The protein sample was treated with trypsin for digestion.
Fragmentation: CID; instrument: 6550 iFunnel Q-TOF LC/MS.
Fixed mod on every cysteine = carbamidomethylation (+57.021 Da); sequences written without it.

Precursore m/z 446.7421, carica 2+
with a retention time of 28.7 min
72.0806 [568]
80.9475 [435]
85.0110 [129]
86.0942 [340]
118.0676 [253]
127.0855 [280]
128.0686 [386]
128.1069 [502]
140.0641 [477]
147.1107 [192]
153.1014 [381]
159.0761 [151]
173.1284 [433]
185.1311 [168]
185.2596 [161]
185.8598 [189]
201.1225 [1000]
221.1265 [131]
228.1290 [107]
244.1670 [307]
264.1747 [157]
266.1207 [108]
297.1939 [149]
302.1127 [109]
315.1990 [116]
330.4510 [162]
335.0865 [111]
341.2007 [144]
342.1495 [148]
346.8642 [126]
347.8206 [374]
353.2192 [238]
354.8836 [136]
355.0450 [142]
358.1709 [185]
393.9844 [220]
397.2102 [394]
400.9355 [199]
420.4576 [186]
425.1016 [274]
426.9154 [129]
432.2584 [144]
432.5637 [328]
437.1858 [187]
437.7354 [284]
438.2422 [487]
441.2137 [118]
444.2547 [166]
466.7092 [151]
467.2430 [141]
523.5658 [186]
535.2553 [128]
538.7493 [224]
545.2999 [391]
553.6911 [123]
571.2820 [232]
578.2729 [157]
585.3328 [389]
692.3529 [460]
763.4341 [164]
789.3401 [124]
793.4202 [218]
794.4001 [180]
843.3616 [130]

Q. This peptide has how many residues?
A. Length: 8 residues.

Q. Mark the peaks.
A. 72.0806 [immonium V]; 147.1107 [y1]; 173.1284 [a2]; 201.1225 [b2]; 315.1990 [y3]; 397.2102 [y7++]; 437.7354 [prec-H2O++]; 545.2999 [y5]; 578.2729 [b5]; 692.3529 [y6]; 793.4202 [y7]

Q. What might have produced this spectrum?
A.
- VTFTEPAK, 90%

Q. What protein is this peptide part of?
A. Glycosyl hydrolase family 95 N-terminal domain-containing protein (L484_002038, W9QTM7, Morus notabilis), residues 35 to 42.